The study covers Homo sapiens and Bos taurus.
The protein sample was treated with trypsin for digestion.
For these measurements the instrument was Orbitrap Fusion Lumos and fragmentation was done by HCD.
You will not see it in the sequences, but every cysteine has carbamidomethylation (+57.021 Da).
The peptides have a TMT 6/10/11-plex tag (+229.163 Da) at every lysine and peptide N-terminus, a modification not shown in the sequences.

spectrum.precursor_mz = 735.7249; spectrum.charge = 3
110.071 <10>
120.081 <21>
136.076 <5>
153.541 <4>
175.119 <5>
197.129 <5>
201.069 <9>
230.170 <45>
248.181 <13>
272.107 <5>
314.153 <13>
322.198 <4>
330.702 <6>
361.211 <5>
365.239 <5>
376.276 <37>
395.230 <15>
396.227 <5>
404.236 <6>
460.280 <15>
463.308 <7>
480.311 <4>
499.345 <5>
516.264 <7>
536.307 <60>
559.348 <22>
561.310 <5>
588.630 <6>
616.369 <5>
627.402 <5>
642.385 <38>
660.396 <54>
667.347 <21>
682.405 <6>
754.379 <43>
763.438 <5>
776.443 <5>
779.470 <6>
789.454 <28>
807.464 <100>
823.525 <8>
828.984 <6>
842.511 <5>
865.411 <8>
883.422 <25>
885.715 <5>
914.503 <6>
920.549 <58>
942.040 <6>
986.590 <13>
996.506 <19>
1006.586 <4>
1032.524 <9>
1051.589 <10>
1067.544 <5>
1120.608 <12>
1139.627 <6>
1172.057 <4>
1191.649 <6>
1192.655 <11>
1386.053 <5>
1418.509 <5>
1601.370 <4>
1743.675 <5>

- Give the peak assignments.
  y1 at 376.276; y2 at 536.307; y3 at 667.347; y4 at 754.379; y5 at 883.422; y6 at 996.506; y7 at 1067.544; b1 at 361.211; b2 at 460.280; b3 at 559.348; b4 at 660.396; b5 at 807.464; b6 at 920.549; b7 at 1051.589; y5-H2O at 865.411; b4-H2O at 642.385; b5-H2O at 789.454; b8-H2O at 1120.608; b9-H2O at 1191.649; a5 at 779.470; imm. F at 120.081; intact tag at 230.170

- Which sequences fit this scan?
  MVVTFLMSALESMCK
Est. probability: 0.99
Also possible: none in contention

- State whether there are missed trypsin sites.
  No, none.

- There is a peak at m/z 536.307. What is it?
  It is y2 at m/z 536.307: the last 2 residues (CK), charge 1+.